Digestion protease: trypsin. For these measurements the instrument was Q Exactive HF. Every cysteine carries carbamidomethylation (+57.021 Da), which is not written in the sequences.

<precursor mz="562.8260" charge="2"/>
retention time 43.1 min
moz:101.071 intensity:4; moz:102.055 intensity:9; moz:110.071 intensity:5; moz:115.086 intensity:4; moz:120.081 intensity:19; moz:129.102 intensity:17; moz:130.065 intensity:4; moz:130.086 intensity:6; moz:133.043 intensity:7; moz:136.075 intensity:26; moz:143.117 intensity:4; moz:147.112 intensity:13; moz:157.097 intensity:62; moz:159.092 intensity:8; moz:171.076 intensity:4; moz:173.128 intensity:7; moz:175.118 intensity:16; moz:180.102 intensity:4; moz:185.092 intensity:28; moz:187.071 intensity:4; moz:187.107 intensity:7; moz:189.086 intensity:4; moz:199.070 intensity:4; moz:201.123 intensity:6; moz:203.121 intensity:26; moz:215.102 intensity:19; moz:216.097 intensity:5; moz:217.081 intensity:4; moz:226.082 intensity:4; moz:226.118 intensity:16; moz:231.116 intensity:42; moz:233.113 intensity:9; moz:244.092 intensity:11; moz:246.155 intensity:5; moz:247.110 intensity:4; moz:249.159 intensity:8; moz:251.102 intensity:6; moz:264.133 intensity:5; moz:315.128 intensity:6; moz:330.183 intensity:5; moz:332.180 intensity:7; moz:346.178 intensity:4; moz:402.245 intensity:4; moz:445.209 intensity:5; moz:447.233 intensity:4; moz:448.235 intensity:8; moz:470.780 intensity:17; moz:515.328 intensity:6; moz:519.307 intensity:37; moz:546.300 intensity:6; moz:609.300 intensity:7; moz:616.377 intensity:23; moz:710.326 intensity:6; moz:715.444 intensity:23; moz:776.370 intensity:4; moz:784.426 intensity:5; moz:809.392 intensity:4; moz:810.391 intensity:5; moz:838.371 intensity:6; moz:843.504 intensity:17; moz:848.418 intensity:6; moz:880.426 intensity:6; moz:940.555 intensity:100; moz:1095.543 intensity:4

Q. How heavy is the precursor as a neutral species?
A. The neutral mass is 1123.637 Da, from (m/z − 1.00728) × 2.

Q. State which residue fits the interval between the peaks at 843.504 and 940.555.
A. The gap is 97.051, which matches proline (P), residue mass 97.053.

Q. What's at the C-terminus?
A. Arginine (R).

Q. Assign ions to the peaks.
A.
101.071,immonium Q
157.097,a2
173.128,internal VT-CO
175.118,y1
185.092,b2
201.123,internal VT
226.118,internal PQ
264.133,b3-H2O
402.245,y4
470.780,y9++
515.328,y5
519.307,y10++
616.377,y6
715.444,y7
843.504,y8
940.555,y9

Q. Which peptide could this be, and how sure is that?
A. SPPQVTLGGLR
Match confidence: almost certain

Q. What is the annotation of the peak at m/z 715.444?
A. That peak, m/z 715.444, is y7: the last 7 residues (VTLGGLR), charge 1+.

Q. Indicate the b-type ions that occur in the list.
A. b2.

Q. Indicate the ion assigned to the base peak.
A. The peak at m/z 940.555 comes from y9, that is, the last 9 residues (PQVTLGGLR), charge 1+.

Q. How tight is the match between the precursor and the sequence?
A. Theory gives m/z 562.8248; the error is then +2.2 ppm.